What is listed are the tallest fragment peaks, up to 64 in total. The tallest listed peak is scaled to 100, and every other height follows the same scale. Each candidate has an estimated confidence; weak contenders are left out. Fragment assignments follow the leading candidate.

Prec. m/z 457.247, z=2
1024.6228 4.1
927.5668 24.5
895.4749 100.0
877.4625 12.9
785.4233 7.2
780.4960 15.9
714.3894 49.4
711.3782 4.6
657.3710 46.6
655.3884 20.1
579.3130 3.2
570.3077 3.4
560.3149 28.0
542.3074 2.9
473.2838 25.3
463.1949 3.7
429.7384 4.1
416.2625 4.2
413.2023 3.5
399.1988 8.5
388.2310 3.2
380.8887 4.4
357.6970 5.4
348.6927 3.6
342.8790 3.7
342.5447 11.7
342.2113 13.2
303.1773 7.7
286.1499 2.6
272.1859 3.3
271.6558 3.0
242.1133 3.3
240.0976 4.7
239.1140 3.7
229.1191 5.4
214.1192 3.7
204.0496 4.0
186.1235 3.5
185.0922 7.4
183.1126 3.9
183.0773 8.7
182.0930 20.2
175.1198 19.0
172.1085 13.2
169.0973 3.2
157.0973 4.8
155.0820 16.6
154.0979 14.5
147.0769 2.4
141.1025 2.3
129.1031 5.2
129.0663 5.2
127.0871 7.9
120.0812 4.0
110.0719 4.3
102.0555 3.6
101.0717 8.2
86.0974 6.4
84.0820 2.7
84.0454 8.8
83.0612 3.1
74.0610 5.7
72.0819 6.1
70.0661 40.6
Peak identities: y1 +R at 175.1198; y2 +Q at 303.1773; y3 +L at 416.2625; y4 +G at 473.2838; y5 +S at 560.3149; y6 +P at 657.3710; y7 +G at 714.3894; y7++ at 357.6970; y8 +A at 785.4233; y2-NH3 at 286.1499; y5-H2O at 542.3074; y5-H2O++ at 271.6558; y7-H2O++ at 348.6927; b2-H2O at 182.0930; b2-NH3 at 183.0773; b3-H2O at 239.1140; b3-NH3 at 240.0976; a1 at 101.0717; a2 at 172.1085; internal GP-CO at 127.0871; internal AG at 129.0663; internal GP at 155.0820; internal PS-CO at 157.0973; internal PS at 185.0922; internal GPS at 242.1133; P immonium at 70.0661; Q-NH3 immonium at 84.0454; L/I immonium at 86.0974
Suggested sequence: QAGPSGLQR
Certainty: 0.99
PTMs: none
Matched intensity: 53%
Protein match: F-box only protein 38 (FBXO38, Q6PIJ6)
Taxon: Homo sapiens
Neutral mass: 912.479 Da

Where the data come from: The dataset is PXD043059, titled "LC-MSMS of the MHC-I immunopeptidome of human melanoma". The material is from Homo sapiens. Sample details: extract: MHC class I immunoprecipitated peptides. These peptides were analyzed without prior protease digestion. The mass spectrometer used for acquisition was orbitrap.